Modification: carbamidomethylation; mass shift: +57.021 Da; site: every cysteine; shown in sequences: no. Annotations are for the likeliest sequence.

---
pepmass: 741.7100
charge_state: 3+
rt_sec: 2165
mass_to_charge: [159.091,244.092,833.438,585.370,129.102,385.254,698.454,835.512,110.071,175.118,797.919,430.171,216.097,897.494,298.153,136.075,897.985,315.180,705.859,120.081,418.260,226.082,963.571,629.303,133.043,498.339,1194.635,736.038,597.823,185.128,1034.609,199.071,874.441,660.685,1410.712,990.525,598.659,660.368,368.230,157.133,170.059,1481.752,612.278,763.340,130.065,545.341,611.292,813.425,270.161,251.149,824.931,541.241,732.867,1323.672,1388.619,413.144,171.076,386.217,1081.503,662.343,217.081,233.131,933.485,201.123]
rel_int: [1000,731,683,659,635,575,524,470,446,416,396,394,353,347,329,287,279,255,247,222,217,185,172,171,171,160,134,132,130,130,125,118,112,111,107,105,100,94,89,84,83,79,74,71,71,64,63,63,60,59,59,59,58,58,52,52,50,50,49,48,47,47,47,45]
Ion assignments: 175.118 -> y(1), 385.254 -> y(3), 498.339 -> y(4), 585.370 -> y(5), 698.454 -> y(6), 835.512 -> y(7), 418.260 -> y(7) 2+, 963.571 -> y(8), 1034.609 -> y(9), 1194.635 -> y(10), 597.823 -> y(10) 2+, 1323.672 -> y(11), 662.343 -> y(11) 2+, 1410.712 -> y(12), 705.859 -> y(12) 2+, 1481.752 -> y(13), 797.919 -> y(14) 2+, 833.438 -> y(15) 2+, 598.659 -> y(16) 3+, 990.525 -> y(17) 2+, 660.685 -> y(17) 3+, 244.092 -> b(2), 430.171 -> b(3), 629.303 -> b(5), 813.425 -> b(7), 1388.619 -> b(12), 763.340 -> b(13) 2+, 368.230 -> y(3)-NH3, 732.867 -> y(13)-NH3 2+, 824.931 -> y(15)-NH3 2+, 226.082 -> b(2)-H2O, 413.144 -> b(3)-NH3, 541.241 -> b(4)-NH3, 611.292 -> b(5)-H2O, 612.278 -> b(5)-NH3, 216.097 -> a(2), 736.038 -> parent-NH3 3+, 157.133 -> internal AL-CO, 185.128 -> internal AL, 199.071 -> internal SE-H2O, 201.123 -> internal LS, 217.081 -> internal SE, 251.149 -> internal HL, 315.180 -> internal WK, 386.217 -> internal WKA, 110.071 -> H immonium, 133.043 -> C(cam) immonium, 159.091 -> W immonium
Interpretation: NEWKALASECAQHLSLPLR - 0.90
Modifications: only the fixed ones
Elemental formula: C97H155N29O29S
Calculated mass: 2222.1266 Da
Precursor mass error: -8.3 ppm
Backbone bonds with an ion: 16 of 18
Protein: Peptidoglycan recognition protein 1 (PGLYRP1, O75594)
Measured neutral mass: 2222.108 Da
Residues whose order the peaks leave open: N1-E2, P17-L18

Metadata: Taxonomy: Homo sapiens. Conditions of this sample: material: urine; clinical group: healthy; extract: protein fraction (ultrafiltration retentate, digested); fraction: fraction 7-9; method: LC-MS/MS, Q Exactive. Fragmentation by HCD.